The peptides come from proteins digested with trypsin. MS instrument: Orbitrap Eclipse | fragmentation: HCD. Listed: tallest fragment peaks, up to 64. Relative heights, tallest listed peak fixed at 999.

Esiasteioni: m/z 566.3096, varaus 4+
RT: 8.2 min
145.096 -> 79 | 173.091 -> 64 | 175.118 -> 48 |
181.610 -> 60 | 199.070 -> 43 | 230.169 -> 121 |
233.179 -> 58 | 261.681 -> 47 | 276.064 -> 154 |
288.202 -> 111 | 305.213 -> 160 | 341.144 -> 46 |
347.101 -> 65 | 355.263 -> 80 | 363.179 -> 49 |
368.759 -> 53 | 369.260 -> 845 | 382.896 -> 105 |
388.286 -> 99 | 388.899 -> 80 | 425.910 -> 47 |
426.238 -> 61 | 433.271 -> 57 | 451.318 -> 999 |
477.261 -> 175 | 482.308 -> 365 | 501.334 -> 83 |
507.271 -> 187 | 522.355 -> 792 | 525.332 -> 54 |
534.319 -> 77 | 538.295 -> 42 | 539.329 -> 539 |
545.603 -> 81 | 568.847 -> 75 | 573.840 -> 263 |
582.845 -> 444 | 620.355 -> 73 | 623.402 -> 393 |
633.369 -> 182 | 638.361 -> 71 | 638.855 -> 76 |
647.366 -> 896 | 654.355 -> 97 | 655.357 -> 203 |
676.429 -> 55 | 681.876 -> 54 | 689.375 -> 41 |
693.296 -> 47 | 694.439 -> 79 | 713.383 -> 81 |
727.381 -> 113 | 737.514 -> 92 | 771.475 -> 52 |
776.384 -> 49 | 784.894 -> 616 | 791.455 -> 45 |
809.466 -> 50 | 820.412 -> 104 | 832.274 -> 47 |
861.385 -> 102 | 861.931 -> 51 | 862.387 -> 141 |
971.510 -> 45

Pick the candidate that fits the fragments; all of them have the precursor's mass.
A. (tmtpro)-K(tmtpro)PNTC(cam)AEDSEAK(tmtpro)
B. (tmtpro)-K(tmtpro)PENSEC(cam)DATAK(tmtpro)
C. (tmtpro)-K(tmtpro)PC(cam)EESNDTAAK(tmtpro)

(tmtpro)-K(tmtpro)PENSEC(cam)DATAK(tmtpro), labeled B. Matches among the b and y ions: 6 for A, 15 for B and 9 for C.

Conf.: 99%
Peak identities: 451.318 -> y1, 647.366 -> b6++, 369.260 -> b1++, 522.355 -> y2, 784.894 -> b8++, 539.329 -> b4++, 582.845 -> b5++, 623.402 -> y3, 482.308 -> b3++, 573.840 -> b5-H2O++, 305.213 -> whole tag, 276.064 -> int. C(cam)D, 727.381 -> b7++, 820.412 -> b9++, 737.514 -> b1, 694.439 -> y4, 145.096 -> int. AT-CO, 638.855 -> b6-NH3++, 638.361 -> b6-H2O++, 347.101 -> int. C(cam)DA, 173.091 -> int. AT, 676.429 -> y4-H2O, 861.931 -> b10-H2O++, 809.466 -> y5, 776.384 -> b8-NH3++, 261.681 -> y2++, 341.144 -> int. PEN, 791.455 -> y5-H2O